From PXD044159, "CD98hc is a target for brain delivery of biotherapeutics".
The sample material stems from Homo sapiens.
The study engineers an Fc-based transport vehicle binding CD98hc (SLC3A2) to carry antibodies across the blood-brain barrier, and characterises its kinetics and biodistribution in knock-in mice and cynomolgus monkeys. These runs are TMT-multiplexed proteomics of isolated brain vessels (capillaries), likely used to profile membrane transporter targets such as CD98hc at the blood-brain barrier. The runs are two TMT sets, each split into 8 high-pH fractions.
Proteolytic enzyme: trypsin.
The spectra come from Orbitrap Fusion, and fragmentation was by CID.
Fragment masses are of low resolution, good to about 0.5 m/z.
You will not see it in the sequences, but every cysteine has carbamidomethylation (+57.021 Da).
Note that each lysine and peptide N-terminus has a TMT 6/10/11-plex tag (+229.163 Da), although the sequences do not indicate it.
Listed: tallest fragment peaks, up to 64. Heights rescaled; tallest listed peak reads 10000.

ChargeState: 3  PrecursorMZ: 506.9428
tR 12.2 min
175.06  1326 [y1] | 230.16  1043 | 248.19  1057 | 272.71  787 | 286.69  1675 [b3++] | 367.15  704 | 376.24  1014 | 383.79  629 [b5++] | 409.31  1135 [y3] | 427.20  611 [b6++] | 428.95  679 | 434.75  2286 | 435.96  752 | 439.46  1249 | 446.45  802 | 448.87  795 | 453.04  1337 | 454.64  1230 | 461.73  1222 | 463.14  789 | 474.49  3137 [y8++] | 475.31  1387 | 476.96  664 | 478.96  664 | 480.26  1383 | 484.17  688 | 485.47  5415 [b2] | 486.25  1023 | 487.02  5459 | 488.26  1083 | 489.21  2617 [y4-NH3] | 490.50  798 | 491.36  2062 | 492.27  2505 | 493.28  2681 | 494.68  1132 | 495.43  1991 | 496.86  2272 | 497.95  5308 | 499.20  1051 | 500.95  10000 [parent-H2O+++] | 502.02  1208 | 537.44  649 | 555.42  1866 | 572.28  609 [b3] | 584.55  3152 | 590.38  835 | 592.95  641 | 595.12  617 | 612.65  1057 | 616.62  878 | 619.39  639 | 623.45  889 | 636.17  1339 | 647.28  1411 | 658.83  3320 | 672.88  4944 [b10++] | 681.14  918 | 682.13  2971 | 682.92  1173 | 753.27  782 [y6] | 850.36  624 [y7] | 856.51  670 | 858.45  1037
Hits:
#1 RVSPPSCPPHR - 99%
Modifications: only the fixed ones; Molecular formula: C62[13C]4H108N21[15N]O17S; Calculated mass: 1517.8088 Da; Mass error: -1.5 ppm; Matched intensity: 31%; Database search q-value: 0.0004; From protein: von Willebrand factor (VWF, P04275); Location: 2369-2379; Species: Homo sapiens; Measured neutral mass: 1517.807 Da; Residues whose order the peaks leave open: R1-V2, C7-P8, P9-H10